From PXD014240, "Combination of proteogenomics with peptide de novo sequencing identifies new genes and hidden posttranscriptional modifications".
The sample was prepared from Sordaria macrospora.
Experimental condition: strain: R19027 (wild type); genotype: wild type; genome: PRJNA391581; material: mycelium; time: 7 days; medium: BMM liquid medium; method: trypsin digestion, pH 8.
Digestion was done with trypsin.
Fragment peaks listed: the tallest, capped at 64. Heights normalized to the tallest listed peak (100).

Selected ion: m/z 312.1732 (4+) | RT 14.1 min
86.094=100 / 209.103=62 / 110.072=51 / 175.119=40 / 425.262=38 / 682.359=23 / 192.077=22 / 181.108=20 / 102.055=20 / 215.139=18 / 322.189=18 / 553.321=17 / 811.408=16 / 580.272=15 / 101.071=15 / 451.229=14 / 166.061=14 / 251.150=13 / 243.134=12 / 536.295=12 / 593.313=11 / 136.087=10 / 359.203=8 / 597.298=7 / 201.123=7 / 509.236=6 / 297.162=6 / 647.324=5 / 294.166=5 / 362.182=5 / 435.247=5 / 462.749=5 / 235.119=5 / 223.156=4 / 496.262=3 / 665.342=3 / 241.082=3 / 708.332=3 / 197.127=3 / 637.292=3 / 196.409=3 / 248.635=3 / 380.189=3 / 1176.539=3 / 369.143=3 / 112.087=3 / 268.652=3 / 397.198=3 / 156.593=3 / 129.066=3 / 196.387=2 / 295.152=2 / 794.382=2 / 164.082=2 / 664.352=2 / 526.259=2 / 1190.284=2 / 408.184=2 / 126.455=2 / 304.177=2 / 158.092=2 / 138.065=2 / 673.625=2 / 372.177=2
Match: LAHLEEQLHR
Assignment confidence: 99%
PTMs: none | Molecular formula: C54H88N18O16 | Error: +0.9 ppm | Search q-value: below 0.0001 | Protein: Uncharacterized protein (SMACR_06077, A0A8S8ZRW3) | Residues: 511-520 | Protein's organism: Sordaria macrospora | Precursor neutral mass: 1244.664 Da | Residues the ladder does not order: L1-H3
What each peak is:
* 175.119 = y_1
* 156.593 = y_2++
* 425.262 = y_3
* 553.321 = y_4
* 682.359 = y_5
* 811.408 = y_6
* 462.749 = y_7++
* 322.189 = b_3
* 158.092 = y_1-NH3
* 294.166 = y_2-H2O
* 295.152 = y_2-NH3
* 536.295 = y_4-NH3
* 268.652 = y_4-NH3++
* 664.352 = y_5-H2O
* 665.342 = y_5-NH3
* 794.382 = y_6-NH3
* 397.198 = y_6-H2O++
* 304.177 = b_3-H2O
* 181.108 = int. AH-CO
* 209.103 = int. AH
* 215.139 = int. LE-CO
* 223.156 = int. HL-CO
* 243.134 = int. LE
* 251.150 = int. HL
* 372.177 = int. LEE
* 451.229 = int. AHLE
* 509.236 = int. HLEE
* 101.071 = imm Q
* 102.055 = imm E
* 110.072 = imm H
* 112.087 = imm R-NH3